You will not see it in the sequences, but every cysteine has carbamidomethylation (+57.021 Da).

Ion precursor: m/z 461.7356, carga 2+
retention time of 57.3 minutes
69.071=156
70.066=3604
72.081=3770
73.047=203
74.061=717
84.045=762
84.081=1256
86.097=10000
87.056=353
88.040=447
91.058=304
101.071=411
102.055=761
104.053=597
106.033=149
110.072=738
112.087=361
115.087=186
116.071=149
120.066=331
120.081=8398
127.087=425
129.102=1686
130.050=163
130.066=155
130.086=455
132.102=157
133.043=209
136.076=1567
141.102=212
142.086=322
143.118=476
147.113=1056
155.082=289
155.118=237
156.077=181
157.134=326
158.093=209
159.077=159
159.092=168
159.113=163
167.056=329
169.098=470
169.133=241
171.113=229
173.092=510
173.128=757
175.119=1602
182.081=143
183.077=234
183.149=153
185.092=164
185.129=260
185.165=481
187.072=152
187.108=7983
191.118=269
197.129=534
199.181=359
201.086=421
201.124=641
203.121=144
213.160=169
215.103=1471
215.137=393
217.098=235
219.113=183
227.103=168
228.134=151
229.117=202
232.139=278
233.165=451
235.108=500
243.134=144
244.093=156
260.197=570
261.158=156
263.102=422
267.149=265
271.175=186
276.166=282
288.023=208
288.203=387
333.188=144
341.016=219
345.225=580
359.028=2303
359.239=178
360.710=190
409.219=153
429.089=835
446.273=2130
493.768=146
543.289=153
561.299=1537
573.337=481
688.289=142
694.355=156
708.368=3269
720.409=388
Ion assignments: 175.12: y1 +R | 288.20: y2 +I | 359.24: y3 +A | 446.27: y4 +S | 561.30: y5 +D | 708.37: y6 +F | 215.10: b2 +DV | 158.09: y1-NH3 | 271.18: y2-NH3 | 543.29: y5-H2O | 88.04: a1 | 187.11: a2 | 157.13: int AI-CO | 159.08: int SA | 185.13: int AI | 235.11: int FD-CO | 263.10: int FD | 72.08: immonium V | 86.10: immonium L/I | 112.09: immonium R-NH3 | 120.08: immonium F
ID: DVFDSAIR
ID confidence: firm
Other possibilities: n/a
Backbone bonds with an ion: 6 of 7; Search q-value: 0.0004

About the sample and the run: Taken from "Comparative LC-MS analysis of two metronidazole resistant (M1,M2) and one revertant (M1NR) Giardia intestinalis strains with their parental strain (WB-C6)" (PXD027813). Material from Giardia lamblia ATCC 50803 was analysed. Recorded for this sample: material: trophozoite cells; medium: TYI-S-33; strain: WB-C6; genotype: parental, metronidazole sensitive. The proteins were cleaved with trypsin. Which instrument and fragmentation? Q Exactive Plus and HCD.